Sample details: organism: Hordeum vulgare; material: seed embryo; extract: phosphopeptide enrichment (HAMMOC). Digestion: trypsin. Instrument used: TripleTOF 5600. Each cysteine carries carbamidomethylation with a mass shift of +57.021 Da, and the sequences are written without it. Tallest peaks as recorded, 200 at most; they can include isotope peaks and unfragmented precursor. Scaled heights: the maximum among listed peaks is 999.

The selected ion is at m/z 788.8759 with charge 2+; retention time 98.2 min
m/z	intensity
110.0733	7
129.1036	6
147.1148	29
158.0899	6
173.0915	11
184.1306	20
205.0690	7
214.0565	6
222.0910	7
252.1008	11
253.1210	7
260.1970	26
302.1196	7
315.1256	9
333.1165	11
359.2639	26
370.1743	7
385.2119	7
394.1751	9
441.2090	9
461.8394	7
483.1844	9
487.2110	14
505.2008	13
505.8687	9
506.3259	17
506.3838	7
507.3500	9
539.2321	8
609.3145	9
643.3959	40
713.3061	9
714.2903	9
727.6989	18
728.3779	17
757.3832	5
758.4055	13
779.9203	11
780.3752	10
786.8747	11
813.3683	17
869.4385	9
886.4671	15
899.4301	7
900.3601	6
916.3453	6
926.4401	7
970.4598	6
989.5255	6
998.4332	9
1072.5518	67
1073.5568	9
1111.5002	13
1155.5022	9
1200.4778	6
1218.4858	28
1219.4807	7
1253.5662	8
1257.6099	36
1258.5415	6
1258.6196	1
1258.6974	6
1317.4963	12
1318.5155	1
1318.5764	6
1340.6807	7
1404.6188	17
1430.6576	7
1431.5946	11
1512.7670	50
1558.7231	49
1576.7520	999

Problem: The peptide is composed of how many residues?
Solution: Residue count: 14.

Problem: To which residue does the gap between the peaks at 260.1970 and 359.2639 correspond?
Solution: The two peaks differ by 99.0669; this matches valine (V), residue mass 99.0684.

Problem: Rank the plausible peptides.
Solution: ATM[+15.9949]GQGEQDHFVLK, 0.99

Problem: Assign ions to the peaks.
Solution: 110.0733: imm(H), 147.1148: y1, 173.0915: b2, 260.1970: y2, 302.1196: b3-H2O, 359.2639: y3, 441.2090: b5-CH4SO, 505.2008: b5, 506.3259: y4, 643.3959: y5, 758.4055: y6, 869.4385: y7-NH3, 886.4671: y7, 916.3453: b9-H2O, 1072.5518: y9, 1073.5568: y9 iso1, 1200.4778: b11-H2O, 1218.4858: b11, 1219.4807: b11 iso1, 1257.6099: y11, 1258.6196: y11 iso1, 1430.6576: b13

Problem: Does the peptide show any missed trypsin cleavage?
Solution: Zero.

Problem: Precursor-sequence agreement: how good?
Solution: Referenced to the computed m/z of 788.8748, the error is +1.3 ppm.

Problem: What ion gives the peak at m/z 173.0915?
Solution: Ion: b2. m/z: 173.0915. Corresponds to the first 2 residues (AT), charge 1+.

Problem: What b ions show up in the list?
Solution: b2, b5, b11 and b13.